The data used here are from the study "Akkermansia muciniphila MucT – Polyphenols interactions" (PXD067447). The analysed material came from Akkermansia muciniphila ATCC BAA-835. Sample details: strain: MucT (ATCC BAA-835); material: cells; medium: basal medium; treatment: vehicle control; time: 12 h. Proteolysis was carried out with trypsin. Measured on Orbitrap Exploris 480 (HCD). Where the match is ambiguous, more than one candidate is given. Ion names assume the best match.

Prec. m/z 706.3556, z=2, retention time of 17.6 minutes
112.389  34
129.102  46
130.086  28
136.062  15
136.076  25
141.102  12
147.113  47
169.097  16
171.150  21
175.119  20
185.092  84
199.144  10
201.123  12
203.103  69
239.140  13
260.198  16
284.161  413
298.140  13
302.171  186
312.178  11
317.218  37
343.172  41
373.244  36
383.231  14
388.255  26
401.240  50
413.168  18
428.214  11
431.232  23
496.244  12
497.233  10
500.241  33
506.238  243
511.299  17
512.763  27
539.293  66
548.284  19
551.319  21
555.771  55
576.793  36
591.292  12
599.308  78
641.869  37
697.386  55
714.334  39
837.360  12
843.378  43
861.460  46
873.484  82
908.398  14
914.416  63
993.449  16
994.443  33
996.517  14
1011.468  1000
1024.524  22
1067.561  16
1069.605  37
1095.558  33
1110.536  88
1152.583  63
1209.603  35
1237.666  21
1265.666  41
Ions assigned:
m/z 141.10: int PA-CO
m/z 169.10: int PA
m/z 171.15: int VV-CO
m/z 175.12: y1
m/z 185.09: b2-H2O
m/z 199.14: int VV
m/z 201.12: int TV
m/z 203.10: b2
m/z 284.16: b3-H2O
m/z 298.14: int PAE
m/z 302.17: b3
m/z 312.18: y2
m/z 373.24: a4
m/z 383.23: b4-H2O
m/z 401.24: b4
m/z 413.17: int PAED
m/z 497.23: y9-H2O++
m/z 500.24: y4
m/z 506.24: y9++
m/z 551.32: b6-H2O
m/z 555.77: y10++
m/z 599.31: y5
m/z 714.33: y6
m/z 843.38: y7
m/z 914.42: y8
m/z 993.45: y9-H2O
m/z 994.44: y9-NH3
m/z 1011.47: y9
m/z 1110.54: y10
m/z 1209.60: y11
ID: TTVVPAEDVGMHR
Assignment confidence: firm, 99%
Competing matches: -
PTMs: none
Chemical formula: C59H98N18O20S
Calculated monoisotopic mass: 1410.6925 Da
Matched intensity: 72%
Protein match: Uncharacterized protein (Amuc_0743, B2UQ44)
Protein's organism: Akkermansia muciniphila
Observed mass: 1410.697 Da
Apparently also in the isolation window: EGRPVPPQYAGLK, charge 2, m/z 706.38; its peaks: y1 147.11, y2 260.20, y3 317.22, b3 343.17, y4 388.26, b5 539.29, b8 861.46, y8 873.48, b9 1024.52, y10 1069.61, b10 1095.56, b11 1152.58, b12 1265.67